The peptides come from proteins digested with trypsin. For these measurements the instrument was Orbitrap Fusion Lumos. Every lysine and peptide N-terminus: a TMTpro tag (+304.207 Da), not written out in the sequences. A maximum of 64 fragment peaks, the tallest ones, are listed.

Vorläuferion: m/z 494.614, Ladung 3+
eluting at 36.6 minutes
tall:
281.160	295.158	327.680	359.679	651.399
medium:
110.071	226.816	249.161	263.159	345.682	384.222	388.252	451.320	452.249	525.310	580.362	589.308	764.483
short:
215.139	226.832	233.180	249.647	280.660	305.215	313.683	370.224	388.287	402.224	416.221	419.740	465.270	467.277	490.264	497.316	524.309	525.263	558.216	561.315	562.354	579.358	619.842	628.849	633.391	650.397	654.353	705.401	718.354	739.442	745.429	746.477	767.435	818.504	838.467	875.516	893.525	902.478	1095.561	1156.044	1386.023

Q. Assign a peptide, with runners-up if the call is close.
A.
* M(ox)HELAEK, very high, 99%

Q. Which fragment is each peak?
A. 110.071 -> imm. H | 295.158 -> b2++ | 305.215 -> tag ion | 359.679 -> b3++ | 416.221 -> b4++ | 451.320 -> y1 | 452.249 -> b1 | 525.310 -> b2-CH4SO | 561.315 -> a2 | 562.354 -> y2-H2O | 580.362 -> y2 | 589.308 -> b2 | 633.391 -> y3-H2O | 651.399 -> y3 | 654.353 -> b3-CH4SO | 718.354 -> b3 | 746.477 -> y4-H2O | 764.483 -> y4 | 767.435 -> b4-CH4SO | 875.516 -> y5-H2O | 893.525 -> y5 | 902.478 -> b5

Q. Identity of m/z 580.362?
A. m/z 580.362: y2, the last 2 residues (EK), charge 1+.

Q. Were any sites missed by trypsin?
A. None.

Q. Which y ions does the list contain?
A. y1, y2, y3, y4 and y5.

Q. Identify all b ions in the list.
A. b1, b2, b3, b4 and b5.